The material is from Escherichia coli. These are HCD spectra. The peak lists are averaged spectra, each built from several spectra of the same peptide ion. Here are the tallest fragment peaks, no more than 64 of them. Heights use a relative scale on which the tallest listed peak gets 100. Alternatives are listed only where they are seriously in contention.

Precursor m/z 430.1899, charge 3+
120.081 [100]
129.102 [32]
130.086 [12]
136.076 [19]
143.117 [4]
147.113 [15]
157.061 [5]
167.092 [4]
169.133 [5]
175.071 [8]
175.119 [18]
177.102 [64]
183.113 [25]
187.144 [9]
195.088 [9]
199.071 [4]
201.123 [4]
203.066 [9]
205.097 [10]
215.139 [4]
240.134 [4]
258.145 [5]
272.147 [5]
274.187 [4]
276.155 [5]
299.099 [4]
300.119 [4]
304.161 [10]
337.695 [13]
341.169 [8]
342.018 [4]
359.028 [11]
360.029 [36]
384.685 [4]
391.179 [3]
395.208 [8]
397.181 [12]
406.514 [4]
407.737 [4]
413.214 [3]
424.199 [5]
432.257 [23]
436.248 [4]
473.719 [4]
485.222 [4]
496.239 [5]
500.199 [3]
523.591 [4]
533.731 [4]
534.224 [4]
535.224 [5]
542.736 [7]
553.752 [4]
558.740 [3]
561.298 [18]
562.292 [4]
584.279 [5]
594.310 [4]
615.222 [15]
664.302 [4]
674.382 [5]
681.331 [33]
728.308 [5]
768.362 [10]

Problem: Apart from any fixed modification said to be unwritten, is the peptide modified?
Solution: No, there is none to report.

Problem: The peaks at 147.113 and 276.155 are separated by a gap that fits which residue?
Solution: Peak-to-peak difference 129.042; matches glutamate (E), residue mass 129.043.

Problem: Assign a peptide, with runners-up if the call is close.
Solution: GFDSNSPGNHEK - confident, 99%

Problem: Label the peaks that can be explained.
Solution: imm(F) = 120.081 | y1-H2O = 129.102 | y1-NH3 = 130.086 | y1 = 147.113 | int DS-CO = 175.071 | a2 = 177.102 | int DS = 203.066 | b2 = 205.097 | y2-H2O = 258.145 | y2 = 276.155 | y6^2 = 341.169 | y7^2 = 384.685 | y3-H2O = 395.208 | y3 = 413.214 | y9^2 = 485.222 | y10-H2O^2 = 533.731 | y10-NH3^2 = 534.224 | int PGNHE = 535.224 | y10^2 = 542.736 | y5 = 584.279 | y6-NH3 = 664.302 | y6 = 681.331 | y7 = 768.362

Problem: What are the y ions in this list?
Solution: y1, y2, y3, y5, y6, y7, y9 and y10.